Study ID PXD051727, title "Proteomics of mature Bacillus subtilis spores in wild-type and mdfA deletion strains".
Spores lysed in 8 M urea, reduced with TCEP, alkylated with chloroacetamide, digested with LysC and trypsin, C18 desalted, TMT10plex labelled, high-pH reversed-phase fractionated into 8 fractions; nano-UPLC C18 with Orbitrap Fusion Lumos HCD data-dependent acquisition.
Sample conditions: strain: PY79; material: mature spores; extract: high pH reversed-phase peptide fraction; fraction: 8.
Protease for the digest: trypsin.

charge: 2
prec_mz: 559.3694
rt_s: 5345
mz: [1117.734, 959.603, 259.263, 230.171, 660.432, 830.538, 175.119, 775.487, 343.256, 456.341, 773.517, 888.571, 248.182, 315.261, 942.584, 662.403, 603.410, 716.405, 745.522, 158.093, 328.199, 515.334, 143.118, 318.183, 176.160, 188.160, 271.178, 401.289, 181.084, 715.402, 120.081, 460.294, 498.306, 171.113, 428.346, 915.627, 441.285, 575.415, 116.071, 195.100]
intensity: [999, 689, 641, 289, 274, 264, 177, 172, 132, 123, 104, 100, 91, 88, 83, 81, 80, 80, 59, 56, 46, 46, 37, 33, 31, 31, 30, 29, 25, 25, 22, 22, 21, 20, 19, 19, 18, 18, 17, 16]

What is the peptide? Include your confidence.
(+229.16)-LLFGLGIR
Estimated probability: 0.99

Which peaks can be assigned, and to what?
175.119 y1
515.334 y5
662.403 y6
775.487 y7
343.256 b1
456.341 b2
603.410 b3
660.432 b4
773.517 b5
830.538 b6
158.093 y1-NH3
271.178 y2-NH3
328.199 y3-NH3
441.285 y4-NH3
498.306 y5-NH3
315.261 a1
428.346 a2
575.415 a3
745.522 a5
1117.734 prec
318.183 int LFG
120.081 immonium F
230.171 whole tag

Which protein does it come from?
DNA ligase (ligA, O31498), residues 506 to 513.

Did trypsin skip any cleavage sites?
None were missed.